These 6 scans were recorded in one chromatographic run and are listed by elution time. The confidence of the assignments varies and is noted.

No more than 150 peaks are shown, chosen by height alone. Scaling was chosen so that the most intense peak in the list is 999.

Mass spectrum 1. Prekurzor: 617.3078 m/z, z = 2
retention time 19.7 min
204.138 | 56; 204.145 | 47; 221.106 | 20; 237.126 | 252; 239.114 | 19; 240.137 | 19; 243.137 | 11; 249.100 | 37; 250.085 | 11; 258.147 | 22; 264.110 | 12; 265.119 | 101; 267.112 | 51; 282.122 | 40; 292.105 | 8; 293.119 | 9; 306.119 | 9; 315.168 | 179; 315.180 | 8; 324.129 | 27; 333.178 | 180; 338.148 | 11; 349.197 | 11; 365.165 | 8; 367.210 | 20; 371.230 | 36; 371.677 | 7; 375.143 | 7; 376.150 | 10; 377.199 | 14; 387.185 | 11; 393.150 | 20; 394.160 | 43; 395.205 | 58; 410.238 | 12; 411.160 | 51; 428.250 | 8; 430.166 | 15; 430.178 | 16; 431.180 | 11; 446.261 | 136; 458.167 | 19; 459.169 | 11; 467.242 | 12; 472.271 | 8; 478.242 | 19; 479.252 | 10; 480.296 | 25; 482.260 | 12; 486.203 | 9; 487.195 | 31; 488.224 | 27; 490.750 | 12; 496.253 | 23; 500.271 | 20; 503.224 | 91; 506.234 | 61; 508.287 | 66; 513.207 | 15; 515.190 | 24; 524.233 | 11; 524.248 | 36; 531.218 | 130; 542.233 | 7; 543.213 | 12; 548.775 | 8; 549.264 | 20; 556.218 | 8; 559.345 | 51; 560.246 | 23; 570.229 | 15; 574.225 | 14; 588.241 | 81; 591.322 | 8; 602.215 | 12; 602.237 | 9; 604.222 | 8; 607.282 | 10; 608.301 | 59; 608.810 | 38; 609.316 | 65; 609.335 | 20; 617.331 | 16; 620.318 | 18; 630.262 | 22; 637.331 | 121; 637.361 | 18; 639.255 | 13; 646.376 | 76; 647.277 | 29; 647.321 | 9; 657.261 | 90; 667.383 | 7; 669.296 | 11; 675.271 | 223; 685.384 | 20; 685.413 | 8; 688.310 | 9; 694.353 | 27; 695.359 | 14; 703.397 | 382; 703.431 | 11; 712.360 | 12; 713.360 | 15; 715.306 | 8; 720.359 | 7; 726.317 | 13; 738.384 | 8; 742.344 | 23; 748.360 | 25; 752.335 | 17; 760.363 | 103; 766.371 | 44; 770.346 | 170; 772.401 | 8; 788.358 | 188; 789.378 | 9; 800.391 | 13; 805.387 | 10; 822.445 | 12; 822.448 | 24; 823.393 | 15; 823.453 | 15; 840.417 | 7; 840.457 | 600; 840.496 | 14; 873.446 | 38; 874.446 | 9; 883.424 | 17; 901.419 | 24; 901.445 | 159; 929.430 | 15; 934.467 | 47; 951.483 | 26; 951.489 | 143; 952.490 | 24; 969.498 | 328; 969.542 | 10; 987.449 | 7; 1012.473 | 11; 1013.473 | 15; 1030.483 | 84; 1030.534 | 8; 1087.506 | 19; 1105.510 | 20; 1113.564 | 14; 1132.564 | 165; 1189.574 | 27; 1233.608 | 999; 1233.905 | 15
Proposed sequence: no reliable match

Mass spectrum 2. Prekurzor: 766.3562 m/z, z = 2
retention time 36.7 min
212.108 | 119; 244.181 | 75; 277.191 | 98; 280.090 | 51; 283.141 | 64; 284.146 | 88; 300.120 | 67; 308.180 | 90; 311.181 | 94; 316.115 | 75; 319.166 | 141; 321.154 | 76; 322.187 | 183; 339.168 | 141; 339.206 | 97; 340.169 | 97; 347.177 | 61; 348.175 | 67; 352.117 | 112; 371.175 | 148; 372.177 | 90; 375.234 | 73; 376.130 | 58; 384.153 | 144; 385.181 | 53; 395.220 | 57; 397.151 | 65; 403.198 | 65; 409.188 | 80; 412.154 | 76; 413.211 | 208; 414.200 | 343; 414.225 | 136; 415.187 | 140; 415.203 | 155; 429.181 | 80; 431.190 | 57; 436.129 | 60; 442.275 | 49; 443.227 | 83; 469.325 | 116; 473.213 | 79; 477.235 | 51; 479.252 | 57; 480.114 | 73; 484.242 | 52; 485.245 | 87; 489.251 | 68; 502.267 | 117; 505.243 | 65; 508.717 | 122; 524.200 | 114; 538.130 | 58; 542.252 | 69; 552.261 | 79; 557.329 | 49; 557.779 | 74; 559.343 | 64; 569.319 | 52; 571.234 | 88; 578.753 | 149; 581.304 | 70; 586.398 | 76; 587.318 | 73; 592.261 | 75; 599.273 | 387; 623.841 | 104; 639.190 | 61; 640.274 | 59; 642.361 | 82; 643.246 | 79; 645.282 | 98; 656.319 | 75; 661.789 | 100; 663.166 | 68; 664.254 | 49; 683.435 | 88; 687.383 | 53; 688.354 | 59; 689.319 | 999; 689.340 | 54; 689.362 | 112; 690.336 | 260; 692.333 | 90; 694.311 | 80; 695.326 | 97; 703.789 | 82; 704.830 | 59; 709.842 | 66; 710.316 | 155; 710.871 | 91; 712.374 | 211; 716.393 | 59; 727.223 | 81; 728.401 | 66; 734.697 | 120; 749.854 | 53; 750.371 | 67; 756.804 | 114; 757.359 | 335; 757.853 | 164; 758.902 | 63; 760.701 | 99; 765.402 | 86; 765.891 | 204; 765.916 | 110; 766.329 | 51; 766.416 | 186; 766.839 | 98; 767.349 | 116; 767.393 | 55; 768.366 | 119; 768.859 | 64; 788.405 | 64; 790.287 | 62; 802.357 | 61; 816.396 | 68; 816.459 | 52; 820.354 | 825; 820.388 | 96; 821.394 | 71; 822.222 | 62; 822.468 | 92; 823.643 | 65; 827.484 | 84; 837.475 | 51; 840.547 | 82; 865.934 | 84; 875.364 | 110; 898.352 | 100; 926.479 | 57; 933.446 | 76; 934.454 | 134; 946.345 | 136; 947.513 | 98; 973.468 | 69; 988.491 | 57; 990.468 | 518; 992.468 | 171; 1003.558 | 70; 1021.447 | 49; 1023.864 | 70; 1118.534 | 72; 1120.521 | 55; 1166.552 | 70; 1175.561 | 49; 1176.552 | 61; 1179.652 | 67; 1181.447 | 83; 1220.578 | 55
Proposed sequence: [Formyl]-VTQGQGLMPDNTSR - 40%
Annotation:
339.168  b3-H2O
414.200  b4
415.203  b4 isotope
477.235  y4
542.252  b5
592.261  y5
599.273  b6
689.319  y6
694.311  y13-NH3 2+
695.326  b7-NH3
712.374  b7
757.359  precursor-H2O 2+
802.357  y7-H2O
820.354  y7
933.446  y8
990.468  y9
1118.534  y10
1175.561  y11

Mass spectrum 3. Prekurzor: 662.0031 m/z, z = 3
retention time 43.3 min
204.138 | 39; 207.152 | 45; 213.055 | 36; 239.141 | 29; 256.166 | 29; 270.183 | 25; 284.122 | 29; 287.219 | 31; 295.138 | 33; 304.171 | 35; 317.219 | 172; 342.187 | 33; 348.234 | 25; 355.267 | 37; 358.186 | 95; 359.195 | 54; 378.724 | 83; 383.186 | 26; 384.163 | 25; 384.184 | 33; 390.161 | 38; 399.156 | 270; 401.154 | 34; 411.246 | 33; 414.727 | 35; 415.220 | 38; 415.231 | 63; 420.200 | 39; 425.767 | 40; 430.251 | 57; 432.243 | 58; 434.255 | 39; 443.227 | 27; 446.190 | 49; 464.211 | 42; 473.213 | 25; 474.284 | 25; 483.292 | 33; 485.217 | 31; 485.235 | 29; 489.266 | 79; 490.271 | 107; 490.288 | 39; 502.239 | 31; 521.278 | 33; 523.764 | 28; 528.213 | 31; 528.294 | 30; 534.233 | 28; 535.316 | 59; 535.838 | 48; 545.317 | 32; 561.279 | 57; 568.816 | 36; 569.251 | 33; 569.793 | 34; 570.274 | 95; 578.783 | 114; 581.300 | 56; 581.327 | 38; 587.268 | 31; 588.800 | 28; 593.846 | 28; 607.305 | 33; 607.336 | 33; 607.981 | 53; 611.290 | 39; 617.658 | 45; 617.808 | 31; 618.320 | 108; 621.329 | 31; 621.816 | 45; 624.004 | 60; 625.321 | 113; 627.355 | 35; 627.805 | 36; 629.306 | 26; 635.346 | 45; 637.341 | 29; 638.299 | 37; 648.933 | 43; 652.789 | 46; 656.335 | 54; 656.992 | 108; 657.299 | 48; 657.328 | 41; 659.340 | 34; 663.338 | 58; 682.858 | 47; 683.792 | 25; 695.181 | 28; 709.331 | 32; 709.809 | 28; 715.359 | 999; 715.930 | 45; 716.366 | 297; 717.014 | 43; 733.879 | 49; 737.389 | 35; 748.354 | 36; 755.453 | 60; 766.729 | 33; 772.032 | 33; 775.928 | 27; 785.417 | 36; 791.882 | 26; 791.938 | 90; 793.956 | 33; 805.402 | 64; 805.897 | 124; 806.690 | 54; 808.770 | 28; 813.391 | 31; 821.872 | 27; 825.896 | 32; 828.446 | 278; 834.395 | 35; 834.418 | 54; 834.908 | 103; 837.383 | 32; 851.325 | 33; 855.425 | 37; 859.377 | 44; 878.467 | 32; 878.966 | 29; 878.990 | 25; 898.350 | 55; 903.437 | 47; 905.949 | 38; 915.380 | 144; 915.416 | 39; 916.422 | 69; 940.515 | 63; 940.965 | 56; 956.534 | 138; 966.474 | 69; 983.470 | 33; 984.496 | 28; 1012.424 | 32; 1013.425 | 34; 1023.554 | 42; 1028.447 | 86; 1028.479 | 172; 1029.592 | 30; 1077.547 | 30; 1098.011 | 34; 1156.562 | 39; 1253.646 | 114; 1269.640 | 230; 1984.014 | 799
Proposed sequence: DNGDLRD[Methyl]DLKLPEGDLGK - 30%; alternatively DNGDLRDD[Methyl]LKLPEGDLGK - 30%; alternatively DNGDLR[Methyl]DDLKLPEGDLGK - 20%
Localization is not certain.
Annotation (first sequence):
204.138  y2
213.055  b2-NH3
284.122  int(PEG)
317.219  y3
355.267  int(LKL)
358.186  y7 2+
414.727  y8 2+
415.220  y4-NH3
432.243  y4
489.266  y5
535.316  y10 2+
570.274  b10-NH3 2+
578.783  b10 2+
618.320  y6
656.335  precursor-NH3 3+
715.359  y7
716.366  y7 isotope
791.938  y14 2+
825.896  b15-NH3 2+
828.446  y8
834.395  b15 2+
898.350  b8-NH3
915.380  b8
956.534  y9
1028.479  b9
1156.562  b10
1269.640  b11

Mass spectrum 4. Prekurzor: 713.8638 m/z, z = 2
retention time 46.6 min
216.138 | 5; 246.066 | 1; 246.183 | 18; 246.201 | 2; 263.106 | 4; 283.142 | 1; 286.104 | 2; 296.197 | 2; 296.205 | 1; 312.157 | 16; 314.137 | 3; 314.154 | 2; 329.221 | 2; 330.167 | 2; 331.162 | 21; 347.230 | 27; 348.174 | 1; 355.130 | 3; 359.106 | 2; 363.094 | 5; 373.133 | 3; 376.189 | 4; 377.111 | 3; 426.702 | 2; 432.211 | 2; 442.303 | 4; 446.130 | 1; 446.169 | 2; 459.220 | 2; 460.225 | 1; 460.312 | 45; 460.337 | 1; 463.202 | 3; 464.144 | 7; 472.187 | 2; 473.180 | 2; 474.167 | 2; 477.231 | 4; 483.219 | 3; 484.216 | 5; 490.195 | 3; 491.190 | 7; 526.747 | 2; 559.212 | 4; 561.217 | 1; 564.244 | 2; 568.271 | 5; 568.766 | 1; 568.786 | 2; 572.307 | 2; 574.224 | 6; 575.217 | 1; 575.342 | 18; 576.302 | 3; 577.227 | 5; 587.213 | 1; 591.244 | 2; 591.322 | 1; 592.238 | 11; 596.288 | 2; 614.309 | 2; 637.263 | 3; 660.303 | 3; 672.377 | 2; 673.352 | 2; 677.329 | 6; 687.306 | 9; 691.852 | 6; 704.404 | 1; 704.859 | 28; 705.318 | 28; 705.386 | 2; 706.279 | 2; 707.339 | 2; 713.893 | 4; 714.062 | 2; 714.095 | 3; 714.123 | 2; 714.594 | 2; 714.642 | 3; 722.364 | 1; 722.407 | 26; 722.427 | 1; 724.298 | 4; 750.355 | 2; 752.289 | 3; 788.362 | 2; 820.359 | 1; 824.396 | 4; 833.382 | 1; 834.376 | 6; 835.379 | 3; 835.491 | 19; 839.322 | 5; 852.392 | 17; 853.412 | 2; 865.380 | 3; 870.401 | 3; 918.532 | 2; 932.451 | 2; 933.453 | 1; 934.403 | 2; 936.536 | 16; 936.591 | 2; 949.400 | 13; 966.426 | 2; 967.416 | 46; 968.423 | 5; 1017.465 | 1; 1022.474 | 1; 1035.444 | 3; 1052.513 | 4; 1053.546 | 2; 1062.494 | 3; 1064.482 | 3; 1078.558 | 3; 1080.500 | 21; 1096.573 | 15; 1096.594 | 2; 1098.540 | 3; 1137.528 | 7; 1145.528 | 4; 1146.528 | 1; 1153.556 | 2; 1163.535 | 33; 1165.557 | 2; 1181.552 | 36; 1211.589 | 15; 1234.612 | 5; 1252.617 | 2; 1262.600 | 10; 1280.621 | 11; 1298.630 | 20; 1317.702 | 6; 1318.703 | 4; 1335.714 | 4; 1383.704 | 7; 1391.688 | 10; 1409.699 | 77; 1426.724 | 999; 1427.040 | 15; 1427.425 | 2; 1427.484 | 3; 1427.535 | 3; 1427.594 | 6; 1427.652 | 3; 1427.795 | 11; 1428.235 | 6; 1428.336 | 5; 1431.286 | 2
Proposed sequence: no confident match

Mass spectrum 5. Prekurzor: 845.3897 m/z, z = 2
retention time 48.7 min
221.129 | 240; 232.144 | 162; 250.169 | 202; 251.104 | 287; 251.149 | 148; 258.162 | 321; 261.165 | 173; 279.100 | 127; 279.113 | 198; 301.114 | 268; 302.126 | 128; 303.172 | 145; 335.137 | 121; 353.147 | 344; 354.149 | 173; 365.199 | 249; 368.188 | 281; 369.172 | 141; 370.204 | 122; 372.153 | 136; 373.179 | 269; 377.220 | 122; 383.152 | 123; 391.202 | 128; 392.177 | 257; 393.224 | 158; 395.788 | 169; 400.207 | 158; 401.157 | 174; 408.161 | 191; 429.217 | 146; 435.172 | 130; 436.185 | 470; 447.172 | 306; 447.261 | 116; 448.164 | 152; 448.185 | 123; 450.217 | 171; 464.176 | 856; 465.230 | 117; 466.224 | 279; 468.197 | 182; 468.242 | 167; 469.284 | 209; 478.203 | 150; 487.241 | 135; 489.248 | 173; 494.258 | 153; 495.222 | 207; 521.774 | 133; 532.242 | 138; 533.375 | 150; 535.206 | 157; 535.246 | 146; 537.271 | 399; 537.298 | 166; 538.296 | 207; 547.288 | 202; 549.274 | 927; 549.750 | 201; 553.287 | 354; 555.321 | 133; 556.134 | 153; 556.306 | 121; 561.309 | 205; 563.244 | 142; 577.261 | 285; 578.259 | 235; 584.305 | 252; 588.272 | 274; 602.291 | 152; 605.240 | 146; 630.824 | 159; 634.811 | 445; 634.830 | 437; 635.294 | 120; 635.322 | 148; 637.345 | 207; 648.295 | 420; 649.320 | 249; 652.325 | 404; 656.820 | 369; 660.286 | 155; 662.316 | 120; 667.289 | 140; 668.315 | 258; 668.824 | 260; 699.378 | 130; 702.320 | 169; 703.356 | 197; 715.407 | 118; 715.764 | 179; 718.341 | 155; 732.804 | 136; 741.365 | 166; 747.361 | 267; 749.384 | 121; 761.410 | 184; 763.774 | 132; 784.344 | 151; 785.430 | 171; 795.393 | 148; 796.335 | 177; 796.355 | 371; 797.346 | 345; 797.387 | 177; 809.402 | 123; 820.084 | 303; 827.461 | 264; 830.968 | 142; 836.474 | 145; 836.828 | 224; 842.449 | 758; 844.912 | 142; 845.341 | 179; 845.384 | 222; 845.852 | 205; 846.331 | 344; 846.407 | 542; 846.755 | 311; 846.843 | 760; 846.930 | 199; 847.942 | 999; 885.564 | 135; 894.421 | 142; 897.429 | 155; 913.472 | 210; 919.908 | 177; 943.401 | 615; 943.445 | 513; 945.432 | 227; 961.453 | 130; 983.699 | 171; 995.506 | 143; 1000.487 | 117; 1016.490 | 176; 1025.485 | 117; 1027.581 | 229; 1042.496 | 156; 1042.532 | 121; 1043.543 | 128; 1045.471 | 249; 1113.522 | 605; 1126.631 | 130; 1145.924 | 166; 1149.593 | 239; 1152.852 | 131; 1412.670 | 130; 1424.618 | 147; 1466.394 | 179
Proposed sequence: YDGQIAVFGSDFQN[Deamidated]K - 60%; alternatively YDGQIAVFGSDFQ[Deamidated]NK - 10%
Localization is not certain.
Annotation (first sequence):
251.104  a2
279.100  b2
436.185  a4
464.176  b4
537.271  y4
577.261  b5
648.295  b6
668.824  y12-H2O 2+
747.361  b7
796.355  y7
894.421  b8
943.401  y8
1042.496  y9
1113.522  y10

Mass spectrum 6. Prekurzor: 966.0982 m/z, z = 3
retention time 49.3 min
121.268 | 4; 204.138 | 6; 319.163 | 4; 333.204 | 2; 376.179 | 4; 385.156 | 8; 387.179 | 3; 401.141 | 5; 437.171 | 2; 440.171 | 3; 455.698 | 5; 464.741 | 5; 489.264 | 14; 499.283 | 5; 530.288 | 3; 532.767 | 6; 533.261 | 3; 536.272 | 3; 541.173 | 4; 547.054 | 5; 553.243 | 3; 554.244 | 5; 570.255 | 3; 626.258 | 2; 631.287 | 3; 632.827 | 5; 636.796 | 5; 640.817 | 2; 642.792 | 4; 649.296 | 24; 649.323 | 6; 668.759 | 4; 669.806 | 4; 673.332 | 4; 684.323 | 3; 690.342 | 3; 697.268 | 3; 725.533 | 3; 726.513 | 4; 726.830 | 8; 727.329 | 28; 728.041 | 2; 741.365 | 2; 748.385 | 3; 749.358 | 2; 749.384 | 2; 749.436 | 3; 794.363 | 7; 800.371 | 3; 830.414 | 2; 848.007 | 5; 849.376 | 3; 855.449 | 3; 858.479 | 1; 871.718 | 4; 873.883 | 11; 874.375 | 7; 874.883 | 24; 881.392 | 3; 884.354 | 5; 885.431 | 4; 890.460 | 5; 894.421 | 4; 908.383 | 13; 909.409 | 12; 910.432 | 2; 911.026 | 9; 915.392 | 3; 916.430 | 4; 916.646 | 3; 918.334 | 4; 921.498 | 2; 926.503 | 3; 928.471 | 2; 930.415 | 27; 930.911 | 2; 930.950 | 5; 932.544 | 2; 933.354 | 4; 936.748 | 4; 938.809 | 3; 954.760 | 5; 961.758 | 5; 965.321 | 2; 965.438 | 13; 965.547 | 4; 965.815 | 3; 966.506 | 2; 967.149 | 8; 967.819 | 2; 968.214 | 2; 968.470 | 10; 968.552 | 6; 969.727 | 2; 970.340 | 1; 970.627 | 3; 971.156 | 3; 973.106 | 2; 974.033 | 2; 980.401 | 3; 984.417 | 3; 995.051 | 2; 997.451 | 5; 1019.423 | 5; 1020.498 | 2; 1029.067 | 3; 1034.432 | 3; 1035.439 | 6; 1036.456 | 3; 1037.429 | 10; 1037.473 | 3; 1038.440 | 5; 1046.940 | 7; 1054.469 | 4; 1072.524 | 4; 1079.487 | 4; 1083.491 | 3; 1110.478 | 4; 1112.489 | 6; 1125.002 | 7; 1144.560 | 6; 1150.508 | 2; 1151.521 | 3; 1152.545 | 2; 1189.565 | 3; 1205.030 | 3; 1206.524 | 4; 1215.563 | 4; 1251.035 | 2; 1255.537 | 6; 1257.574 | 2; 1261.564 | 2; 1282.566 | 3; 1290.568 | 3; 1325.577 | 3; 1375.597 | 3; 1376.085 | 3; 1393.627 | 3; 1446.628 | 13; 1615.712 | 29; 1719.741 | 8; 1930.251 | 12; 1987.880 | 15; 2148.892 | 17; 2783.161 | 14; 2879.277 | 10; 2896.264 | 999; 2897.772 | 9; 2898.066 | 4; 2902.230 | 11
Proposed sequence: IGDTWTRPHDTGDYMLEC[Carbamidomethyl]VC[Carbamidomethyl]LGN[Deamidated]GK - 85%
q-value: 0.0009
Annotation:
319.163  y3
376.179  y4
387.179  b4
489.264  y5
532.767  b9 2+
649.296  y6
726.830  b13 2+
830.414  b7
873.883  b15 2+
908.383  y8
910.432  b8-NH3
930.415  b16 2+
930.911  b16 2+ isotope
1019.423  y9-H2O
1037.429  y9
1038.440  y9 isotope
1150.508  y10
1151.521  y10 isotope
1255.537  y21 2+
1375.597  b24 2+
1615.712  b14
2148.892  b18
2783.161  y24
2896.264  precursor

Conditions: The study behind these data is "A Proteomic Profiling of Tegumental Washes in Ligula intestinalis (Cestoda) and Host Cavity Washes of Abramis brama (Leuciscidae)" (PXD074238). The protease used was trypsin. Analysis was carried out on timsTOF Pro.